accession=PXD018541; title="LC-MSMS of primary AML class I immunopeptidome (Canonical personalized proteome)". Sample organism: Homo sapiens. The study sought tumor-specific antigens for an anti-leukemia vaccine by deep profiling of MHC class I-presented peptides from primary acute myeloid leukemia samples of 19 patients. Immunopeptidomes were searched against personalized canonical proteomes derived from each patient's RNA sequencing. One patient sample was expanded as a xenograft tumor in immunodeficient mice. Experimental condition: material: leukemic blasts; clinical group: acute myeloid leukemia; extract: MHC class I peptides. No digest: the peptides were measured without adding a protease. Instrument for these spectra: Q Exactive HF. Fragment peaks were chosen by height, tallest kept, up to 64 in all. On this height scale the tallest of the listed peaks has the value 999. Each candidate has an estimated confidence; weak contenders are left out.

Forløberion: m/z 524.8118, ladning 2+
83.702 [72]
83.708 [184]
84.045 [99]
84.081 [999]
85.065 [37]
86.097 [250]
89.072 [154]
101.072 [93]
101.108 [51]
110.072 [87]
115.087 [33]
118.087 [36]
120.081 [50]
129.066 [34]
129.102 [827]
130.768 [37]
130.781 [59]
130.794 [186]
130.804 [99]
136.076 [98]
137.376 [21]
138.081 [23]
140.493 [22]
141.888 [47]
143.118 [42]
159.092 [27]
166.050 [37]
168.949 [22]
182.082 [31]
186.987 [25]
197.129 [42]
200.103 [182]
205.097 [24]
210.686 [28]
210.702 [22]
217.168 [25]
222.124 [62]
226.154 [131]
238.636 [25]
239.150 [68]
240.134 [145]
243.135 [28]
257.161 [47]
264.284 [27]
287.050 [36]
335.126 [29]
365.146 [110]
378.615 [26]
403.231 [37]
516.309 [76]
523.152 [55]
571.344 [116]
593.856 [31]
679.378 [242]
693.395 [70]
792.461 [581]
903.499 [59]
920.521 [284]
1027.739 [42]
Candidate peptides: {"KQLYLERV": "confident, 99%"}
Explained intensity: 49%
Cleavages seen: 6 of 7
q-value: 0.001
Precursor neutral mass: 1047.609 Da
Order not fixed by the main ion series: E6-R7
Fragment ions:
ion	m/z
E-H2O immonium	84.045
K-NH3 immonium	84.081
L/I immonium	86.097
Q immonium	101.072
a1	101.108
y1	118.087
Y immonium	136.076
b2-H2O	239.150
b2-NH3	240.134
b2	257.161
y3	403.231
y4	516.309
y5	679.378
y6	792.461
y7-NH3	903.499
y7	920.521